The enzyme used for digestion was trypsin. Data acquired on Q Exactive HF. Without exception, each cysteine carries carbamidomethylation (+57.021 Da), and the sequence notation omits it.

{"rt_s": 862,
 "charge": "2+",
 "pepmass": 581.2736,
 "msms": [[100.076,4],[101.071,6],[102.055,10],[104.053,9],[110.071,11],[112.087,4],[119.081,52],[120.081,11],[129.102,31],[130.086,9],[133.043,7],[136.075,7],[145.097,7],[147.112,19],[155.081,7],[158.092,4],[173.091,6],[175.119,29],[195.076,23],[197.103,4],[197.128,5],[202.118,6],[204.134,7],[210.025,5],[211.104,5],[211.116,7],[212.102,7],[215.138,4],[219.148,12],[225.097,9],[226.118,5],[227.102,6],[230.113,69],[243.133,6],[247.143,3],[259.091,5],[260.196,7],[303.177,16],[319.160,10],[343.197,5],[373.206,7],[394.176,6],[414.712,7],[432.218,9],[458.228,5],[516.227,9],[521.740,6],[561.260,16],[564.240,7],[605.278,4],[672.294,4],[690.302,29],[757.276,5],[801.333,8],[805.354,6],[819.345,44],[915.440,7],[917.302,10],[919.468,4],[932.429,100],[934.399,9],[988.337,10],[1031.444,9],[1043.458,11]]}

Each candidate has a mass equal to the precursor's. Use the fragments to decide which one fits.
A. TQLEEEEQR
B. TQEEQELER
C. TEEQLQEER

TQLEEEEQR, listed as A.

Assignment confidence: confident, 99%
Identified fragments: 175.119 [y1+], 303.177 [y2+], 432.218 [y3+], 561.260 [y4+], 690.302 [y5+], 819.345 [y6+], 932.429 [y7+], 230.113 [b2+], 343.197 [b3+], 158.092 [y1-NH3+], 672.294 [y5-H2O+], 801.333 [y6-H2O+], 1043.458 [y8-NH3+], 521.740 [y8-H2O++], 212.102 [b2-H2O+], 202.118 [a2+], 215.138 [internal LE-CO], 243.133 [internal LE], 259.091 [internal EE], 101.071 [immonium Q], 102.055 [immonium E], 112.087 [immonium R-NH3]